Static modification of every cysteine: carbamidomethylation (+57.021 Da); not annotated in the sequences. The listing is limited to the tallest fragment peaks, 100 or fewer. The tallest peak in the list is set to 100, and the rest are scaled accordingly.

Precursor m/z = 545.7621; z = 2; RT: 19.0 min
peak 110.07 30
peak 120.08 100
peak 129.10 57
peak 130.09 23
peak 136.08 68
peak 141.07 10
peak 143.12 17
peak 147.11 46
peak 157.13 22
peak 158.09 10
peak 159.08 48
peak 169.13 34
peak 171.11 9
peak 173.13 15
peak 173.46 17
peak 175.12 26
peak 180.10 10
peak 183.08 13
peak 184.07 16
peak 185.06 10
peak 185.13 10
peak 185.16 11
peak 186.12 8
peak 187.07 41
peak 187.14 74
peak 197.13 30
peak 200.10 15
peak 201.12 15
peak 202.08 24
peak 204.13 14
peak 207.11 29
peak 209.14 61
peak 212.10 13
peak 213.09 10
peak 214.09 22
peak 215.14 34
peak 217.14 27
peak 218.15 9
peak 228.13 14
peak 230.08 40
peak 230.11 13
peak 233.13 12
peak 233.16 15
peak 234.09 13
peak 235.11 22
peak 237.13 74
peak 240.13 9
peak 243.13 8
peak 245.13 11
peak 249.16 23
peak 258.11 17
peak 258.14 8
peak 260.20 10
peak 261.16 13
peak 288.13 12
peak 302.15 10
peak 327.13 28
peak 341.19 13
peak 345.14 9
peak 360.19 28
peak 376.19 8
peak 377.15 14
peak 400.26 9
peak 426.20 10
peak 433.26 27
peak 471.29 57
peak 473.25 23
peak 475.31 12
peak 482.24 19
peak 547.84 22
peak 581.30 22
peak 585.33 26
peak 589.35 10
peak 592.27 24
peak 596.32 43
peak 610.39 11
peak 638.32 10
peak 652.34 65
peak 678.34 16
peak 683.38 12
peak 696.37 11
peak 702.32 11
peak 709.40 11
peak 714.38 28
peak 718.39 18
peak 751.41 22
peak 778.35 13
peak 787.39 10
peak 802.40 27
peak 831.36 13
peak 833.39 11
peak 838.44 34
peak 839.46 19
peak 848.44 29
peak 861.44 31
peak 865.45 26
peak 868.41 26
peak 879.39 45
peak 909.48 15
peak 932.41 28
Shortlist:
1. NDFENPNLK - very high
Modifications: none | Precursor mass error: +0.5 ppm | Bonds covered: 6 of 8 | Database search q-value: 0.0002 | Stretches of unproven order: N1-D2, P6-N7
Interpreted peaks: Imm-F 120.08, y4 471.29, y1-H2O 129.10, y1 147.11, b2 230.08, y7 861.44, y6 714.38, y5 585.33, a2 202.08, y1-NH3 130.09, b3 377.15, y6-H2O 696.37, y2 260.20

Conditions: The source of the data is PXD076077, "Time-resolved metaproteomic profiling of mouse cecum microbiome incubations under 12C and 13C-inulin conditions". Digestion of the proteins employed trypsin. Spectra were recorded on Orbitrap Fusion using HCD fragmentation.